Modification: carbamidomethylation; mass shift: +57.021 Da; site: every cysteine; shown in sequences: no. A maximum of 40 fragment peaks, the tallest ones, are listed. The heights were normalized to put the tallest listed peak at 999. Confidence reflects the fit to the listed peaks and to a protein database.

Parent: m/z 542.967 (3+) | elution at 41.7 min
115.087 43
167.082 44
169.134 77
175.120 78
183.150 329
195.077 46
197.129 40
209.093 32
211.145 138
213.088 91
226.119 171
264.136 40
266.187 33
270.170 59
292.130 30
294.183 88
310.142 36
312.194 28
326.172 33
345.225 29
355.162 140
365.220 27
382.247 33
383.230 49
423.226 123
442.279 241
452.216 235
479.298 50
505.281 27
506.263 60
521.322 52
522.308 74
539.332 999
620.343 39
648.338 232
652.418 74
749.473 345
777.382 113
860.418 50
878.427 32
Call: PQEPPVETPLPPGLR (confidence 99%)
Modifications: none; Monoisotopic mass: 1625.8777 Da; Matched intensity: 86%; Source protein: Autoimmune regulator (AIRE, O43918); Species: Homo sapiens; Neutral mass: 1625.879 Da; Residues the ladder does not order: P1-Q2, P5-V6, G13-L14
Marked peaks:
169.134: PV-CO internal
175.120: y1+
183.150: PL-CO internal
197.129: PV internal
209.093: b2-NH3+
211.145: PL internal
226.119: b2+
270.170: y5++
294.183: PPV internal
312.194: TPL internal
326.172: PVE internal
345.225: y3+
355.162: b3+
365.220: LPPG internal
423.226: EPPV internal
442.279: y4+
452.216: b4+
522.308: y5-NH3+
539.332: y5+
620.343: a6+
648.338: b6+
652.418: y6+
749.473: y7+
777.382: b7+
860.418: b8-H2O+
878.427: b8+

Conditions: The sample was prepared from Homo sapiens. Cleaved with trypsin. The data were collected using HCD fragmentation.